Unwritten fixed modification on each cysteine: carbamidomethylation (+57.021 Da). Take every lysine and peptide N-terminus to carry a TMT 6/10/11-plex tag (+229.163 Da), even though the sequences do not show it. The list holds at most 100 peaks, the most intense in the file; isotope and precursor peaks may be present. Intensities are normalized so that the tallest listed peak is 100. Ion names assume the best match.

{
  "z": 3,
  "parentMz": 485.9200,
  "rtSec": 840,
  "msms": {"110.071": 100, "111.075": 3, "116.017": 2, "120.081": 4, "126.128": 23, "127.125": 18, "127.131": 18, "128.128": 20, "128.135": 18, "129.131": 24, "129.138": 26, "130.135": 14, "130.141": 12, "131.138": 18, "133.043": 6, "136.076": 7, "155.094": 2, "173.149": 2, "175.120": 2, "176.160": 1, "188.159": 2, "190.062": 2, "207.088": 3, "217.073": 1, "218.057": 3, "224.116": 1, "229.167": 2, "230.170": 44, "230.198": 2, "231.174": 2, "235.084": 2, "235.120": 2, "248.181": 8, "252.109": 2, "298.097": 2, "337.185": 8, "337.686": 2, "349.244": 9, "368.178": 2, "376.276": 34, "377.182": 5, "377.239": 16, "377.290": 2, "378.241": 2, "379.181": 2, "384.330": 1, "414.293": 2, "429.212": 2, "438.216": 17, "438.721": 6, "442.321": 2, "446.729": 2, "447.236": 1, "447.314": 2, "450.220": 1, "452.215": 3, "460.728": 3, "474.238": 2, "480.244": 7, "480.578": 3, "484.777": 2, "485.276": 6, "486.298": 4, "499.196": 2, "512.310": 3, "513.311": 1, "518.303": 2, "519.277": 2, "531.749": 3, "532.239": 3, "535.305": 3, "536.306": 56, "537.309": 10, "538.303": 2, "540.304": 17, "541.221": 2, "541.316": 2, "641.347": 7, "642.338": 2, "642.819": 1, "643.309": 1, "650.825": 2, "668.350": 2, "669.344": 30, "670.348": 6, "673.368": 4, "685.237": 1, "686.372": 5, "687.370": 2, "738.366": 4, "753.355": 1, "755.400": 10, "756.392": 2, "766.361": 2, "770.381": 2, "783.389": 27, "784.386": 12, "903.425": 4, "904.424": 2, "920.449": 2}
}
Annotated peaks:
110.071  immonium H
111.075  immonium H iso1
120.081  immonium F
126.128  reporter
127.125  reporter
127.131  reporter
128.128  reporter
128.135  reporter
129.131  reporter
129.138  reporter
130.135  reporter
130.141  reporter
131.138  reporter
133.043  immonium C(cam)
136.076  immonium Y
224.116  internal NH-CO
230.170  whole tag
231.174  whole tag iso1
252.109  internal NH
298.097  internal HC
337.185  y3 2+
337.686  y3 2+ iso1
349.244  a1
376.276  y1
377.239  b1
378.241  b1 iso1
450.220  y5-NH3 2+
452.215  b5-NH3 2+
460.728  b5 2+
480.244  precursor-NH3 3+
480.578  precursor-NH3 3+ iso1
512.310  a2
513.311  a2 iso1
519.277  y2-NH3
531.749  y6-NH3 2+
536.306  y2
537.309  y2 iso1
540.304  b2
641.347  a3
669.344  b3
670.348  b3 iso1
673.368  y3
766.361  b4-NH3
770.381  y4-NH3
783.389  b4
784.386  b4 iso1
903.425  b5-NH3
904.424  b5-NH3 iso1
920.449  b5
Likeliest peptide: FYENHCK
Estimated probability: 0.99
Theoretical neutral mass: 1454.7382 Da
Bonds covered: 6 of 6
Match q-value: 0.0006
Protein: Follistatin-related protein 4 (FSTL4, Q6MZW2)
Species: Homo sapiens

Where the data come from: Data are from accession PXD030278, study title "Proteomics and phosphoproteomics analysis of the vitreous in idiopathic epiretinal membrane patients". Organism(s): Homo sapiens. Conditions of this sample: material: vitreous humor. The enzyme used for digestion was trypsin. Peptides were fragmented with HCD and the spectra were recorded on Orbitrap Exploris 480.